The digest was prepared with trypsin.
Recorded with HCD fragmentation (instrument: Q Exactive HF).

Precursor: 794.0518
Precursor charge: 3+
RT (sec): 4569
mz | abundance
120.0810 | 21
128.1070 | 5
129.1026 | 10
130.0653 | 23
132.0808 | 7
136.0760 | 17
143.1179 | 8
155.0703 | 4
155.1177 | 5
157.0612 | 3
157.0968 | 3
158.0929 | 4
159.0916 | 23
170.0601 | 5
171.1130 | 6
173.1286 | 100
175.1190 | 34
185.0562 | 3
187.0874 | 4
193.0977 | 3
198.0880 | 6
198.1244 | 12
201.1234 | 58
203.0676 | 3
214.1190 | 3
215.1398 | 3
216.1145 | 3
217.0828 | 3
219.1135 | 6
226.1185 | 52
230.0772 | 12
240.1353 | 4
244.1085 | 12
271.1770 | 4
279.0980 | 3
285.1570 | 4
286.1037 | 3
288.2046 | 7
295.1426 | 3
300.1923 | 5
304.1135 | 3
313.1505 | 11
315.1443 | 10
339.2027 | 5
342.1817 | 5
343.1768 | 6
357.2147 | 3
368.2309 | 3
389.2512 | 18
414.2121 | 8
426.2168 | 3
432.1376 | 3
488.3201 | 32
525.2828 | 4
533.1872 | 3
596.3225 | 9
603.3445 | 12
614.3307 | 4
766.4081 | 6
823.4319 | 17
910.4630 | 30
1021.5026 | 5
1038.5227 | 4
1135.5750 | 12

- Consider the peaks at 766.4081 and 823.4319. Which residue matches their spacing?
  The gap comes to 57.0238. The residue that fits is glycine (G), residue mass 57.0215.

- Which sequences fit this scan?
  TVVGWAVNDSDTPQSGYDVTLR - confident

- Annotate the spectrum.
  173.1286 -> a2, 201.1234 -> b2, 226.1185 -> internal-PQ, 175.1190 -> y1, 488.3201 -> y4, 910.4630 -> y8, 159.0916 -> W immonium, 389.2512 -> y3, 823.4319 -> y7, 136.0760 -> Y immonium, 603.3445 -> y5, 1135.5750 -> y10, 230.0772 -> internal-ND, 244.1085 -> internal-GW, 198.1244 -> internal-PQ-28, 313.1505 -> internal-PQS, 129.1026 -> internal-VG-28, 315.1443 -> internal-GWA, 596.3225 -> b6-18, 143.1179 -> internal-AV-28, 414.2121 -> internal-VGWA, 288.2046 -> y2, 171.1130 -> internal-AV, 343.1768 -> internal-VGW, 766.4081 -> y6, 1021.5026 -> y9-17, 339.2027 -> b4-18, 300.1923 -> b3, 271.1770 -> y2-17, 525.2828 -> b5-18, 614.3307 -> b6, 158.0929 -> y1-17, 285.1570 -> internal-AVN, 1038.5227 -> y9, 216.1145 -> internal-GW-28, 185.0562 -> internal-DS-18, 217.0828 -> internal-DT, 286.1037 -> internal-SDT-18, 214.1190 -> internal-VN, 215.1398 -> internal-TL, 304.1135 -> internal-SDT, 203.0676 -> internal-DS, 357.2147 -> b4, 279.0980 -> internal-YD, 295.1426 -> internal-PQS-18, 157.0968 -> internal-VG, 432.1376 -> internal-NDSD